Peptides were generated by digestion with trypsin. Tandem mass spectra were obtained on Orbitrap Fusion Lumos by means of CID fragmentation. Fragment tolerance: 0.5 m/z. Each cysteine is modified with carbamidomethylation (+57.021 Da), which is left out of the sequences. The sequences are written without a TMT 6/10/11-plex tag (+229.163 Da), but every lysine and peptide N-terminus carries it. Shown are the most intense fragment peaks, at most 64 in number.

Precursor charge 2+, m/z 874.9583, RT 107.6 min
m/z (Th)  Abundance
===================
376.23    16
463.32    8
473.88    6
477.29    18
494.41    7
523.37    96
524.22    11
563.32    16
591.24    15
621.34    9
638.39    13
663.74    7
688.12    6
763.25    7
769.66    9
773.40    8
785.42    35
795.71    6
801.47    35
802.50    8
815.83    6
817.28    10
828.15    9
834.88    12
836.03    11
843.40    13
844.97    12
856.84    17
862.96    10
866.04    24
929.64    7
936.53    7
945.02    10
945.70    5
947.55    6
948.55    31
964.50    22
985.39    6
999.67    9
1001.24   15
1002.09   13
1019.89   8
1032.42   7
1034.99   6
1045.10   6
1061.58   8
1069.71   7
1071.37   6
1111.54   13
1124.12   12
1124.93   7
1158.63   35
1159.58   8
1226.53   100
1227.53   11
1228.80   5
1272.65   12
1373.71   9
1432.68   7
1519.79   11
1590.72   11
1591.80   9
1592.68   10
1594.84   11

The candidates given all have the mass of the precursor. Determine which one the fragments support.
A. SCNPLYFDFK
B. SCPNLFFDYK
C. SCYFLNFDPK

Chosen: A (SCNPLYFDFK). Matched b and y ions per candidate: 17 for A, 9 for B and 5 for C.

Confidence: 99%
Assigned peaks: 376.23 = y1, 477.29 = b2, 523.37 = y2, 524.22 = y2 iso1, 563.32 = a3, 591.24 = b3, 621.34 = y3-NH3, 638.39 = y3, 773.40 = a5, 785.42 = y4, 801.47 = b5, 802.50 = b5 iso1, 866.04 = precursor-H2O++, 936.53 = a6, 947.55 = b6-NH3, 948.55 = y5, 964.50 = b6, 1061.58 = y6, 1111.54 = b7, 1158.63 = y7, 1159.58 = y7 iso1, 1226.53 = b8, 1227.53 = b8 iso1, 1272.65 = y8, 1373.71 = b9, 1432.68 = y9